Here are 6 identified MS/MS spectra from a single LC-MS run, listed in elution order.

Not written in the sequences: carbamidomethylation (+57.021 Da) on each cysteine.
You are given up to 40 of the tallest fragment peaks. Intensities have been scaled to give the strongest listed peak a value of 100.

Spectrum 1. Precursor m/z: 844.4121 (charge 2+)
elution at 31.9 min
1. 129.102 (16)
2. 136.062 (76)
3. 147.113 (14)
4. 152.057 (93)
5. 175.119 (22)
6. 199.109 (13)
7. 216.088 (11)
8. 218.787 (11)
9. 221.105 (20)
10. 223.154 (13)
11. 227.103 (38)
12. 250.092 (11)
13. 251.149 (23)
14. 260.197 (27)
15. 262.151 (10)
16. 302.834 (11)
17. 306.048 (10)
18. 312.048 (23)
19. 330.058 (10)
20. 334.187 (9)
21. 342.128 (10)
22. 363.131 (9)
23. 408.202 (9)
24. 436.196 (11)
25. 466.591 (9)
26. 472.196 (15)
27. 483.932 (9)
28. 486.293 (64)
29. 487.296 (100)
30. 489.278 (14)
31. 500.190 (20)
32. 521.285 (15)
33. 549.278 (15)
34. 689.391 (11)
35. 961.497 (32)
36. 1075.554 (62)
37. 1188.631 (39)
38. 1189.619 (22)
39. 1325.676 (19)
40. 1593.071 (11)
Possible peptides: {"NTM[+15.9949]HLNSANSINISR": "99%"}
Modified residues: oxidation on M3
Molecular formula: C67H114N24O25S
Precursor error: -0.7 ppm
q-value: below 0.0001
Fragment ions:
1. 129.102 (16) "unknown"
2. 136.062 (76) "unknown"
3. 147.113 (14) "unknown"
4. 152.057 (93) "unknown"
5. 175.119 (22) "y1"
6. 199.109 (13) "unknown"
7. 216.088 (11) "unknown"
8. 218.787 (11) "unknown"
9. 221.105 (20) "unknown"
10. 223.154 (13) "unknown"
11. 227.103 (38) "unknown"
12. 250.092 (11) "unknown"
13. 251.149 (23) "unknown"
14. 260.197 (27) "unknown"
15. 262.151 (10) "y2"
16. 302.834 (11) "unknown"
17. 306.048 (10) "unknown"
18. 312.048 (23) "unknown"
19. 330.058 (10) "unknown"
20. 334.187 (9) "unknown"
21. 342.128 (10) "unknown"
22. 363.131 (9) "b3"
23. 408.202 (9) "unknown"
24. 436.196 (11) "b4-CH4SO"
25. 466.591 (9) "unknown"
26. 472.196 (15) "a4"
27. 483.932 (9) "unknown"
28. 486.293 (64) "unknown"
29. 487.296 (100) "unknown"
30. 489.278 (14) "y4"
31. 500.190 (20) "b4"
32. 521.285 (15) "unknown"
33. 549.278 (15) "b5-CH4SO"
34. 689.391 (11) "y6"
35. 961.497 (32) "y9"
36. 1075.554 (62) "y10"
37. 1188.631 (39) "y11"
38. 1189.619 (22) "unknown"
39. 1325.676 (19) "y12"
40. 1593.071 (11) "unknown"

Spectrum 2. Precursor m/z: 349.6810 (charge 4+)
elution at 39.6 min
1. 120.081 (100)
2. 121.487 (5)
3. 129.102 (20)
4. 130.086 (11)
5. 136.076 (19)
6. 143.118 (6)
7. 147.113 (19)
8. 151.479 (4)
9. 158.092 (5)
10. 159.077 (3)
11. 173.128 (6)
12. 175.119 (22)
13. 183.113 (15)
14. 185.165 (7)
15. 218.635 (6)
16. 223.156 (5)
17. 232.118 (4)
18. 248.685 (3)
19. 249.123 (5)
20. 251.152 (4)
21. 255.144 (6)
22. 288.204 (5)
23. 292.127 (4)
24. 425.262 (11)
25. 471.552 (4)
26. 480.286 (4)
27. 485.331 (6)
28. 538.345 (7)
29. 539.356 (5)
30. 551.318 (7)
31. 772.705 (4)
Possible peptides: {"EVFEESHIHIR": "90%"}
Modified residues: none
Molecular formula: C62H94N18O19
Precursor error: +0.5 ppm
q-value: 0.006
Fragment ions:
1. 120.081 (100) "immonium F"
2. 121.487 (5) "unknown"
3. 129.102 (20) "unknown"
4. 130.086 (11) "unknown"
5. 136.076 (19) "unknown"
6. 143.118 (6) "unknown"
7. 147.113 (19) "unknown"
8. 151.479 (4) "unknown"
9. 158.092 (5) "y1-NH3"
10. 159.077 (3) "unknown"
11. 173.128 (6) "unknown"
12. 175.119 (22) "y1"
13. 183.113 (15) "unknown"
14. 185.165 (7) "unknown"
15. 218.635 (6) "unknown"
16. 223.156 (5) "internal HI-CO"
17. 232.118 (4) "unknown"
18. 248.685 (3) "unknown"
19. 249.123 (5) "unknown"
20. 251.152 (4) "internal HI"
21. 255.144 (6) "unknown"
22. 288.204 (5) "y2"
23. 292.127 (4) "unknown"
24. 425.262 (11) "y3"
25. 471.552 (4) "unknown"
26. 480.286 (4) "unknown"
27. 485.331 (6) "unknown"
28. 538.345 (7) "y4"
29. 539.356 (5) "unknown"
30. 551.318 (7) "unknown"
31. 772.705 (4) "unknown"

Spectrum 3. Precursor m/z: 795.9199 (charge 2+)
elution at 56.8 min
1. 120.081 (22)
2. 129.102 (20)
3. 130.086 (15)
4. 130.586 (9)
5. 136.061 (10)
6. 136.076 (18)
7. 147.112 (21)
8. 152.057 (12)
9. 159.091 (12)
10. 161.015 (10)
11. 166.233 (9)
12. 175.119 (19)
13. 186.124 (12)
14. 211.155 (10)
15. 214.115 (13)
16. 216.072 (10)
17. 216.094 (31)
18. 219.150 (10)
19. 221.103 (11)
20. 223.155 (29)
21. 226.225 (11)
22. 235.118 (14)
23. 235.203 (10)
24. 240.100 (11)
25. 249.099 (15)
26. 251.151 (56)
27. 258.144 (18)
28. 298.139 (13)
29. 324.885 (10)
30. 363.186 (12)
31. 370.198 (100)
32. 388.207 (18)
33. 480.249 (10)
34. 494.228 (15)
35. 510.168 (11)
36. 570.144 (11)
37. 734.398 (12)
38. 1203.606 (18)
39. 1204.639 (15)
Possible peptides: {"HLHPEAVTVIMSEK": "90%"}
Modified residues: none
Molecular formula: C70H115N19O21S
Precursor error: +1.1 ppm
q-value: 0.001
Fragment ions:
1. 120.081 (22) "unknown"
2. 129.102 (20) "y1-H2O"
3. 130.086 (15) "y1-NH3"
4. 130.586 (9) "unknown"
5. 136.061 (10) "unknown"
6. 136.076 (18) "unknown"
7. 147.112 (21) "y1"
8. 152.057 (12) "unknown"
9. 159.091 (12) "unknown"
10. 161.015 (10) "unknown"
11. 166.233 (9) "unknown"
12. 175.119 (19) "unknown"
13. 186.124 (12) "unknown"
14. 211.155 (10) "unknown"
15. 214.115 (13) "unknown"
16. 216.072 (10) "unknown"
17. 216.094 (31) "unknown"
18. 219.150 (10) "unknown"
19. 221.103 (11) "unknown"
20. 223.155 (29) "a2"
21. 226.225 (11) "unknown"
22. 235.118 (14) "internal HP"
23. 235.203 (10) "unknown"
24. 240.100 (11) "unknown"
25. 249.099 (15) "unknown"
26. 251.151 (56) "b2"
27. 258.144 (18) "y2-H2O"
28. 298.139 (13) "internal PEA"
29. 324.885 (10) "unknown"
30. 363.186 (12) "y3"
31. 370.198 (100) "b3-H2O"
32. 388.207 (18) "b3"
33. 480.249 (10) "unknown"
34. 494.228 (15) "y4"
35. 510.168 (11) "unknown"
36. 570.144 (11) "unknown"
37. 734.398 (12) "unknown"
38. 1203.606 (18) "unknown"
39. 1204.639 (15) "unknown"

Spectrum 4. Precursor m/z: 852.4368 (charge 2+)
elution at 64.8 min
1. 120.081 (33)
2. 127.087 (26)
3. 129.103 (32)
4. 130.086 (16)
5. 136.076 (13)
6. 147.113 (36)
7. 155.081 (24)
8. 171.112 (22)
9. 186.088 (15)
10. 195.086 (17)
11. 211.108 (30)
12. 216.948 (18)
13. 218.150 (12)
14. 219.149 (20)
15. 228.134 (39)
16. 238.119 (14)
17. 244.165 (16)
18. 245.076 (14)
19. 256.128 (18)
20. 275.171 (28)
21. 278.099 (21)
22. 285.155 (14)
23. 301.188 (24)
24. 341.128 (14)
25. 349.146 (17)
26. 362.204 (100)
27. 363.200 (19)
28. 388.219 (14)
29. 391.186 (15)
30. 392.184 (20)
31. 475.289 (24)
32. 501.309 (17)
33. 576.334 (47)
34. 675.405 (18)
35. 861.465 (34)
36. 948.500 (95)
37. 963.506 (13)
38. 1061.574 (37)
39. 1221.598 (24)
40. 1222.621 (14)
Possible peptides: {"VQGPTCLSGEVTISGAK": "99%"}
Modified residues: only the fixed ones
Molecular formula: C71H122N20O26S
Precursor error: +1.8 ppm
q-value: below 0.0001
Fragment ions:
1. 120.081 (33) "unknown"
2. 127.087 (26) "internal GP-CO"
3. 129.103 (32) "y1-H2O"
4. 130.086 (16) "y1-NH3"
5. 136.076 (13) "unknown"
6. 147.113 (36) "y1"
7. 155.081 (24) "internal GP"
8. 171.112 (22) "unknown"
9. 186.088 (15) "internal QG"
10. 195.086 (17) "unknown"
11. 211.108 (30) "b2-NH3"
12. 216.948 (18) "unknown"
13. 218.150 (12) "y2"
14. 219.149 (20) "unknown"
15. 228.134 (39) "b2"
16. 238.119 (14) "internal GPT-H2O"
17. 244.165 (16) "unknown"
18. 245.076 (14) "unknown"
19. 256.128 (18) "internal GPT"
20. 275.171 (28) "y3"
21. 278.099 (21) "unknown"
22. 285.155 (14) "b3"
23. 301.188 (24) "unknown"
24. 341.128 (14) "unknown"
25. 349.146 (17) "unknown"
26. 362.204 (100) "y4"
27. 363.200 (19) "unknown"
28. 388.219 (14) "unknown"
29. 391.186 (15) "unknown"
30. 392.184 (20) "unknown"
31. 475.289 (24) "y5"
32. 501.309 (17) "unknown"
33. 576.334 (47) "y6"
34. 675.405 (18) "y7"
35. 861.465 (34) "y9"
36. 948.500 (95) "y10"
37. 963.506 (13) "unknown"
38. 1061.574 (37) "y11"
39. 1221.598 (24) "y12"
40. 1222.621 (14) "unknown"

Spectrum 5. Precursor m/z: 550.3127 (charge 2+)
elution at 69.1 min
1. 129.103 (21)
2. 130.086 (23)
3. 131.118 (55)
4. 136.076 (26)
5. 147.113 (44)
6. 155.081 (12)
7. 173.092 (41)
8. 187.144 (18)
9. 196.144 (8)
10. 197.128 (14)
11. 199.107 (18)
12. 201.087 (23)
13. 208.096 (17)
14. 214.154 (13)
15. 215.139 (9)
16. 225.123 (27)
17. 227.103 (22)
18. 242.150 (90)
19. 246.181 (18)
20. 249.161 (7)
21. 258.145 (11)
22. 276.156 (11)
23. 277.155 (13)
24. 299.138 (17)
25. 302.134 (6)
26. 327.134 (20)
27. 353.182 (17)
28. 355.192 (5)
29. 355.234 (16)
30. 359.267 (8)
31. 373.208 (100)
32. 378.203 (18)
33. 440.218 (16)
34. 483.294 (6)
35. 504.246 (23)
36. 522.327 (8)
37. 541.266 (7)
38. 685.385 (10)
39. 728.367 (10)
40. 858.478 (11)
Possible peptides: {"LQIQIMPEK": "99%"}
Modified residues: none
Molecular formula: C49H86N12O14S
Precursor error: +0.1 ppm
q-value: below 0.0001
Fragment ions:
1. 129.103 (21) "y1-H2O"
2. 130.086 (23) "y1-NH3"
3. 131.118 (55) "unknown"
4. 136.076 (26) "unknown"
5. 147.113 (44) "y1"
6. 155.081 (12) "unknown"
7. 173.092 (41) "unknown"
8. 187.144 (18) "unknown"
9. 196.144 (8) "unknown"
10. 197.128 (14) "unknown"
11. 199.107 (18) "internal PE-CO"
12. 201.087 (23) "unknown"
13. 208.096 (17) "unknown"
14. 214.154 (13) "a2"
15. 215.139 (9) "unknown"
16. 225.123 (27) "b2-NH3"
17. 227.103 (22) "internal PE"
18. 242.150 (90) "b2"
19. 246.181 (18) "unknown"
20. 249.161 (7) "unknown"
21. 258.145 (11) "y2-H2O"
22. 276.156 (11) "y2"
23. 277.155 (13) "unknown"
24. 299.138 (17) "unknown"
25. 302.134 (6) "unknown"
26. 327.134 (20) "unknown"
27. 353.182 (17) "unknown"
28. 355.192 (5) "unknown"
29. 355.234 (16) "b3"
30. 359.267 (8) "unknown"
31. 373.208 (100) "y3"
32. 378.203 (18) "unknown"
33. 440.218 (16) "unknown"
34. 483.294 (6) "b4"
35. 504.246 (23) "y4"
36. 522.327 (8) "unknown"
37. 541.266 (7) "unknown"
38. 685.385 (10) "unknown"
39. 728.367 (10) "y6-NH3"
40. 858.478 (11) "y7"

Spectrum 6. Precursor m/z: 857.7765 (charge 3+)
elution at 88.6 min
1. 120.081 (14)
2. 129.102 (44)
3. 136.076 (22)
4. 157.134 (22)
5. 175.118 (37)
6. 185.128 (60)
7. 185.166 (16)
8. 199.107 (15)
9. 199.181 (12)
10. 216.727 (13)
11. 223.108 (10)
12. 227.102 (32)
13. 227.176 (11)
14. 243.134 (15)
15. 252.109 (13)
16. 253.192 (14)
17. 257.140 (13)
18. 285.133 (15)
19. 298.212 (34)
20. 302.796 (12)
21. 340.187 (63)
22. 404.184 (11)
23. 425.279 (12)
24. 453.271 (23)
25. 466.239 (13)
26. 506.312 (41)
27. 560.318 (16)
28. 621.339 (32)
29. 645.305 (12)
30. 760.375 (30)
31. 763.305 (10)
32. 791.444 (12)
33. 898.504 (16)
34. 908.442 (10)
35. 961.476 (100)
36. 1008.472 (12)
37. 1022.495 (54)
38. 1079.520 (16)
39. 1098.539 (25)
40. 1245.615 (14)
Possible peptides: {"IAIIENHPVTTHFHPQDDFALR": "90%"}
Modified residues: none
Molecular formula: C117H175N33O33
Precursor error: +1.8 ppm
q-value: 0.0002
Fragment ions:
1. 120.081 (14) "immonium F"
2. 129.102 (44) "unknown"
3. 136.076 (22) "unknown"
4. 157.134 (22) "a2"
5. 175.118 (37) "y1"
6. 185.128 (60) "b2"
7. 185.166 (16) "unknown"
8. 199.107 (15) "unknown"
9. 199.181 (12) "internal II-CO"
10. 216.727 (13) "unknown"
11. 223.108 (10) "unknown"
12. 227.102 (32) "unknown"
13. 227.176 (11) "internal II"
14. 243.134 (15) "internal IE"
15. 252.109 (13) "internal NH"
16. 253.192 (14) "unknown"
17. 257.140 (13) "internal HF-CO"
18. 285.133 (15) "internal HF"
19. 298.212 (34) "b3"
20. 302.796 (12) "unknown"
21. 340.187 (63) "unknown"
22. 404.184 (11) "unknown"
23. 425.279 (12) "unknown"
24. 453.271 (23) "unknown"
25. 466.239 (13) "unknown"
26. 506.312 (41) "y4"
27. 560.318 (16) "unknown"
28. 621.339 (32) "y5"
29. 645.305 (12) "unknown"
30. 760.375 (30) "unknown"
31. 763.305 (10) "unknown"
32. 791.444 (12) "b7"
33. 898.504 (16) "unknown"
34. 908.442 (10) "unknown"
35. 961.476 (100) "y8"
36. 1008.472 (12) "unknown"
37. 1022.495 (54) "unknown"
38. 1079.520 (16) "unknown"
39. 1098.539 (25) "y9"
40. 1245.615 (14) "y10"

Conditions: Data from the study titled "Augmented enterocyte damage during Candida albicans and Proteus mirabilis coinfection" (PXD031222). The study's record names Candida albicans and Proteus mirabilis HI4320. Recorded for this sample: strain: HI4320; medium: KBM cell culture medium; treatment: none (unconditioned medium); time: 5 h. Digest: trypsin. The instrument was Q Exactive HF.